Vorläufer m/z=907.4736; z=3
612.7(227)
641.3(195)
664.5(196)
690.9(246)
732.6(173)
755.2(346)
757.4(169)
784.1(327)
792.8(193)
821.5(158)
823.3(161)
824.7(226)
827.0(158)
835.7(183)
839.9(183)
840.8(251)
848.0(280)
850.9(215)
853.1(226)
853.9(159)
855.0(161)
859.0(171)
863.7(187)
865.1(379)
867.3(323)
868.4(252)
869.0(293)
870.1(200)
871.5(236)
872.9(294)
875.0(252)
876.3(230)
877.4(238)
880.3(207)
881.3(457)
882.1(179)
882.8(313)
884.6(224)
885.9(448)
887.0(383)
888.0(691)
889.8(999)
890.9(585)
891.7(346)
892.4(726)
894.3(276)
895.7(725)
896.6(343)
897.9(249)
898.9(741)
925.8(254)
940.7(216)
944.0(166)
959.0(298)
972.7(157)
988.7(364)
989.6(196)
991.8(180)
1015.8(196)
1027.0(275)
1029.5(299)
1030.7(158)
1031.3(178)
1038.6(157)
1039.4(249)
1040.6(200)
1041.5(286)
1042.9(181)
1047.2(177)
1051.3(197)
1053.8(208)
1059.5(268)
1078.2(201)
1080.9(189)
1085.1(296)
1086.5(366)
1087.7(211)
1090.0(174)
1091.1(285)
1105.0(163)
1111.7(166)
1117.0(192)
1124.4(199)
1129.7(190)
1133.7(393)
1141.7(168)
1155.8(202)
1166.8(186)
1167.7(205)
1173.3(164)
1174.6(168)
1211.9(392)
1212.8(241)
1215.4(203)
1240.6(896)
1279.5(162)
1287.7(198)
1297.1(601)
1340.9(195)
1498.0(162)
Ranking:
* KLNVSSDTIQ[+0.9840]HGVEGLTYLLTESSK (likely, 75%)
* KLN[+0.9840]VSSDTIQHGVEGLTYLLTESSK (long shot, 5%)
* something unlisted (long shot, 20%)
Same sequence; the site is what is uncertain.
Peak identities, taking the likeliest candidate: y24++ 1297.1; y21++ 1133.7; y11+ 1211.9; y24+++ 865.1; b14++ 755.2; b15++ 784.1; y9+ 1041.5; b13++ 690.9; y11+ iso1 1212.8; b24++ or y24-H2O++ 1287.7; y6+ 664.5; b12++ 641.3; y20++ 1090.0; b18++ 972.7

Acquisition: Sample organism: Mus musculus. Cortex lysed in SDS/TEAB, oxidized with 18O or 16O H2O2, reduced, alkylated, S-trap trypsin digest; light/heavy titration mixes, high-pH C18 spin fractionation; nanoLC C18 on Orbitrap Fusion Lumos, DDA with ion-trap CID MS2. The sample: strain: C57BL/6; material: brain cortex. Enzyme used for proteolysis: trypsin. The instrument was Orbitrap Fusion Lumos, and the fragmentation method was CID. Expect fragment mass errors of up to 0.5 m/z.